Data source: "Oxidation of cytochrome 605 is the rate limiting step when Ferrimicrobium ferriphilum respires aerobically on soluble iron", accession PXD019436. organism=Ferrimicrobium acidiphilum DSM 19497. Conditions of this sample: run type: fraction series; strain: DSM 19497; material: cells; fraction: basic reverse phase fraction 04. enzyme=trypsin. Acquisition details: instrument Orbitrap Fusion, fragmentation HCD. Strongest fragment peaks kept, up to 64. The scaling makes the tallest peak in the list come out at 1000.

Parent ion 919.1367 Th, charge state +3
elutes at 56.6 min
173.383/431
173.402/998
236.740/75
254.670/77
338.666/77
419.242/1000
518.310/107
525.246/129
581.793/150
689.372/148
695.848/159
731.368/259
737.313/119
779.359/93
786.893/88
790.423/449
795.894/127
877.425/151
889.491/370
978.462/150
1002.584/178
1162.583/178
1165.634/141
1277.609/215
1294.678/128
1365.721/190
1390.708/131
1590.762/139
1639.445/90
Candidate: QAASSEYLQAIDIAEYLVTNGVPFR, probability 99%
PTMs: none | Formula: C124H191N31O40 | Calculated mass: 2754.3865 Da | Protein: Argininosuccinate lyase (argH, A0A0D8FQB4) | Organism: Ferrimicrobium acidiphilum | Neutral mass: 2754.388 Da | Order taken from the database: Q1-Y7, L8-Q9, A10-I11, N20-G21, P23-R25
Labelled peaks:
173.383/431 [?]
173.402/998 [?]
236.740/75 [?]
254.670/77 [?]
338.666/77 [?]
419.242/1000 [y3]
518.310/107 [y4]
525.246/129 [?]
581.793/150 [?]
689.372/148 [y6]
695.848/159 [?]
731.368/259 [?]
737.313/119 [b7]
779.359/93 [?]
786.893/88 [?]
790.423/449 [y7]
795.894/127 [?]
877.425/151 [?]
889.491/370 [y8]
978.462/150 [b9]
1002.584/178 [y9]
1162.583/178 [b11]
1165.634/141 [y10]
1277.609/215 [b12]
1294.678/128 [y11]
1365.721/190 [y12]
1390.708/131 [b13]
1590.762/139 [b15]
1639.445/90 [?]